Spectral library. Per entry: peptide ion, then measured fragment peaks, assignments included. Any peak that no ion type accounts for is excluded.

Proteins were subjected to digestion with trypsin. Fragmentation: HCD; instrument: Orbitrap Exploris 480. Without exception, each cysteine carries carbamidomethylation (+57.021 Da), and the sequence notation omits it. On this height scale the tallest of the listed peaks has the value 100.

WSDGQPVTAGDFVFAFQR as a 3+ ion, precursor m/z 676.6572
101.071 : 6 (immonium Q)
120.081 : 87 (immonium F)
145.097 : 12 (int TA-28)
155.082 : 7 (int TA-18)
159.092 : 16 (immonium W)
169.133 : 17 (int PV-28)
173.092 : 11 (int TA)
175.119 : 14 (y1)
197.129 : 8 (int PV)
201.124 : 9 (int VT)
280.166 : 7 (int PVT-18)
298.177 : 6 (int PVT)
303.178 : 7 (y2)
345.141 : 11 (int TAGD)
450.245 : 24 (y3)
521.284 : 33 (y4)
541.262 : 16 (int PVTAGD)
557.203 : 8 (b5-17)
574.226 : 28 (b5)
668.351 : 100 (y5)
767.419 : 36 (y6)
770.345 : 9 (b7)
853.392 : 7 (b8-18)
914.491 : 14 (y7)
1029.512 : 7 (y8)
1086.536 : 20 (y9)
1114.477 : 19 (b11)
1157.570 : 7 (y10)
1258.617 : 23 (y11)
1261.549 : 9 (b12)
Confidence: 99%

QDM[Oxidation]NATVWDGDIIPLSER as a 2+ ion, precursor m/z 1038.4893
101.072 : 5 (a1)
175.120 : 13 (y1)
244.095 : 5 (b2)
304.167 : 5 (y2)
374.104 : 5 (b3-17)
391.194 : 7 (y3)
448.154 : 5 (int DM[Oxidation]NA)
488.153 : 7 (b4-17)
559.177 : 22 (b5-17)
576.211 : 8 (b5)
601.329 : 100 (y5)
659.254 : 6 (b6-18)
660.241 : 8 (b6-17)
714.418 : 17 (y6)
758.328 : 13 (b7-18)
776.328 : 5 (b7)
827.508 : 9 (y7)
999.544 : 27 (y9)
1029.501 : 6 (parent-18^2)
1114.583 : 24 (y10)
1300.651 : 66 (y11)
1399.709 : 19 (y12)
1500.791 : 24 (y13)
Confidence: 99%

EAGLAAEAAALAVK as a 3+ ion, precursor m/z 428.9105
102.055 : 100 (a1)
115.086 : 35 (int AA-28)
129.102 : 18 (y1-18)
143.081 : 45 (int AA)
143.118 : 30 (int GL-28)
147.113 : 34 (y1)
157.134 : 23 (int LA-28)
171.113 : 16 (int GL)
173.092 : 25 (a2)
183.076 : 22 (b2-18)
185.128 : 32 (int LA)
201.087 : 33 (b2)
242.149 : 22 (int AGL)
246.180 : 28 (y2)
256.165 : 28 (int LAA)
272.124 : 23 (int AAE)
317.218 : 48 (y3)
327.201 : 21 (int AAAL)
353.181 : 45 (b4-18)
371.193 : 17 (b4)
424.218 : 63 (b5-18)
442.228 : 28 (b5)
495.256 : 25 (b6-18)
501.339 : 84 (y5)
513.262 : 22 (b6)
572.376 : 97 (y6)
642.309 : 20 (b7)
643.414 : 81 (y7)
754.448 : 18 (y8-18)
772.457 : 25 (y8)
Confidence: 99%